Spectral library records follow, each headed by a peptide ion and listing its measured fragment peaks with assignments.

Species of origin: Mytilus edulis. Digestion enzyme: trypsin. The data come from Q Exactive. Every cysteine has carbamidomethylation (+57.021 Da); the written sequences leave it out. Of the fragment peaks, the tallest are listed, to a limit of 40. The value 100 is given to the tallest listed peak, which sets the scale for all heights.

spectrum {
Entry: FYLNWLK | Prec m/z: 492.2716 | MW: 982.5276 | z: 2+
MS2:
70.07 = 18.1
72.08 = 4.1
74.06 = 8.9
84.04 = 12.0
84.08 = 12.4 imm K-NH3
86.10 = 65.9 imm L/I
86.10 = 3.5
92.11 = 2.6
97.06 = 2.5
102.06 = 2.2
120.08 = 100.0 imm F
129.10 = 17.0 y1-H2O
130.09 = 2.6 y1-NH3
136.08 = 55.9 imm Y
143.12 = 2.5
147.11 = 8.3 y1
159.09 = 15.1 imm W
169.09 = 2.5
171.11 = 2.4
175.12 = 4.3
228.13 = 11.0 int LN
245.13 = 2.2
249.16 = 2.8
260.20 = 4.4 y2
273.13 = 2.1 int NW-CO
283.14 = 27.3 a2
284.15 = 2.8
301.13 = 4.5 int NW
391.20 = 2.8 int YLN
414.21 = 14.0 int LNW
446.28 = 4.3 y3
500.23 = 2.3
536.32 = 3.3
560.32 = 3.4 y4
563.29 = 3.3
673.40 = 23.1 y5
699.38 = 8.9
836.46 = 8.0 y6
849.62 = 2.6
869.48 = 9.4
}
ID confidence: confident

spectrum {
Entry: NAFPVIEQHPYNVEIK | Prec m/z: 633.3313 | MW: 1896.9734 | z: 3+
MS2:
136.08 = 28.3 imm Y
141.07 = 16.1
147.11 = 27.6 y1
158.09 = 59.1 a2
169.13 = 50.4
175.12 = 17.4
186.09 = 48.8 b2
197.13 = 57.2
219.15 = 42.3
247.14 = 44.3
260.20 = 33.0 y2
274.12 = 52.0
310.21 = 16.0 int PVI
316.13 = 23.7 b3-NH3
333.15 = 52.5 b3
346.18 = 40.1
446.24 = 16.1
540.27 = 18.4
603.27 = 26.3 int PYNVE
624.27 = 44.3
685.35 = 20.5 y11 2+
693.36 = 29.9
704.37 = 35.5 int PVIEQH
765.40 = 16.1
783.42 = 20.9 y13 2+
783.92 = 30.0 y13 2+ iso1
793.40 = 16.2
836.35 = 75.8
840.43 = 34.6
862.46 = 100.0 y7
907.39 = 26.7
911.47 = 42.2
981.50 = 26.4
999.52 = 25.8 y8
1020.47 = 41.0
1110.53 = 27.3
1135.50 = 23.4
1256.62 = 20.8 y10
1306.64 = 23.5
1359.74 = 16.7
}
ID confidence: confident

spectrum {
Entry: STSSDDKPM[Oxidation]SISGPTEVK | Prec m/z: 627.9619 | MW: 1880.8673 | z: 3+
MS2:
136.07 = 22.2
143.08 = 29.1
147.11 = 14.7 y1
157.10 = 12.7
161.09 = 34.4 a2
171.08 = 28.9 b2-H2O
185.09 = 18.2
189.09 = 38.1 b2
217.08 = 25.5
226.12 = 13.6
238.12 = 14.0 int GPT-H2O
244.13 = 13.6
246.18 = 17.2 y2
256.13 = 11.6 int GPT
258.11 = 9.8 b3-H2O
274.10 = 26.8
379.71 = 10.4
405.12 = 11.5 int SSDD
409.17 = 11.0
573.32 = 12.9 y5
581.29 = 11.4
630.35 = 20.2 y6
650.29 = 12.7
717.37 = 53.4 y7
721.33 = 10.2
758.41 = 21.3
765.32 = 11.1
803.88 = 13.7 y15 2+
815.40 = 13.0 y16-CH4SO 2+
818.38 = 100.0
830.46 = 10.2 y8
845.45 = 13.7
847.40 = 29.8 y16 2+
917.49 = 16.8 y9
942.50 = 41.8
999.52 = 38.6
1038.47 = 16.5
1070.55 = 28.3
1097.58 = 54.7 y11-CH4SO
1161.58 = 54.4 y11
}
ID confidence: confident

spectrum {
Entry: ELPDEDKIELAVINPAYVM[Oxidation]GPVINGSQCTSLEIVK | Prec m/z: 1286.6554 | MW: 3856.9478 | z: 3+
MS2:
332.16 = 21.1 int PAY
373.19 = 8.8
457.16 = 23.4 int PDED
488.31 = 8.5 y4
585.25 = 26.6 int PDEDK
627.32 = 9.5 b11 2+
669.35 = 9.3
688.42 = 8.6 y6
809.37 = 9.4 b7-H2O
940.47 = 47.4 b8
941.46 = 16.0
949.50 = 17.9 y8
1011.51 = 31.7
1012.49 = 24.1
1069.50 = 18.1 b9
1110.56 = 32.2
1140.57 = 28.2
1164.58 = 21.3 y10
1221.61 = 56.9 y11
1223.63 = 27.4
1253.64 = 24.8 b11
1254.62 = 17.2
1335.66 = 100.0 y12
1352.70 = 25.7 b12
1448.74 = 44.3 y13
1465.77 = 31.6 b13
1466.79 = 19.3
1562.81 = 18.0 b14-NH3
1579.83 = 29.3 b14
1580.81 = 32.6
1644.86 = 36.2 y15
1645.89 = 33.4
1646.83 = 14.7
1701.90 = 51.0 y16
1702.88 = 56.9
1784.92 = 16.1 y17-CH4SO
1785.95 = 22.0
1848.93 = 29.6 y17
1947.98 = 8.9 y18
2020.00 = 8.4
}
ID confidence: confident